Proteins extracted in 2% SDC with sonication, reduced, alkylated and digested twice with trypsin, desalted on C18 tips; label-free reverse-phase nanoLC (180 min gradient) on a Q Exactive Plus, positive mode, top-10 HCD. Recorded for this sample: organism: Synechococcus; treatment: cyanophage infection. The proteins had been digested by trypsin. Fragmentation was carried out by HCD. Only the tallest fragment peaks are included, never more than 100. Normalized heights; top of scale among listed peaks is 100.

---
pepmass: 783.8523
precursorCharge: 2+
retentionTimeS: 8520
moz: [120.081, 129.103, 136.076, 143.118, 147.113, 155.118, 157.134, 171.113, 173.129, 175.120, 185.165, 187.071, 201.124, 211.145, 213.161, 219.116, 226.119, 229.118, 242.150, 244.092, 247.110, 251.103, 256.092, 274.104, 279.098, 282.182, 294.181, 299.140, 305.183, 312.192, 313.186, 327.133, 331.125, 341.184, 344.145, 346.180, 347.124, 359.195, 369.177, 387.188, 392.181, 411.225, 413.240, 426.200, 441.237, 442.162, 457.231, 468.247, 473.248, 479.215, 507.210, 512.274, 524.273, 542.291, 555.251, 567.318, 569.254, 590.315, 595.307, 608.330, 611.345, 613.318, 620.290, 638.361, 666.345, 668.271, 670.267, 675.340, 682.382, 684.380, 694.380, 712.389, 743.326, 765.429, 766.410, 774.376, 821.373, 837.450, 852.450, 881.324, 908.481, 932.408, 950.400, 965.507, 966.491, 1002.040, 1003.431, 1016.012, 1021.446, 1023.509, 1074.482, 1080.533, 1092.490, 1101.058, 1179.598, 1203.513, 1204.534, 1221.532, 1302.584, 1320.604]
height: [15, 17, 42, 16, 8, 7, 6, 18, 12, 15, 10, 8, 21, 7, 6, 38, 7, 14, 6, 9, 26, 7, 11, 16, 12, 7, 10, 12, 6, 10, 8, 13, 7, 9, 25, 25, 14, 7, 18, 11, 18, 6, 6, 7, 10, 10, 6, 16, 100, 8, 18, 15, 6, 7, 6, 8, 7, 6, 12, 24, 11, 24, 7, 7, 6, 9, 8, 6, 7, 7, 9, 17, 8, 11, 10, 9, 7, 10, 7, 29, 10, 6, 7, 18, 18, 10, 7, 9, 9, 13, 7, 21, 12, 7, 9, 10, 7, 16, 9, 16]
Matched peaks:
- imm. F, 120.081
- y(1), 175.120
- a(2), 219.116
- b(2), 247.110
- b(3)-CH4SO, 282.182
- b(3), 346.180
- b(4)-CH4SO, 411.225
- y(6), 821.373
- y(7)-H2O, 932.408
- y(7), 950.400
- y(8)-H2O, 1003.431
- y(8), 1021.446
- y(9)-H2O, 1074.482
- y(9), 1092.490
- y(10)-H2O, 1203.513
- y(10), 1221.532
- y(11)-H2O, 1302.584
- y(11), 1320.604
Suggested sequence: M[Oxidation]VVEAAESFGW[Dioxidation]HR
Reliability: strong
Modifications: oxidation on M1 and dioxidation on W11
Calculated monoisotopic mass: 1565.6933 Da
Explained intensity: 19%
Backbone bonds with an ion: 7 of 12
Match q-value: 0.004
Observed mass: 1565.690 Da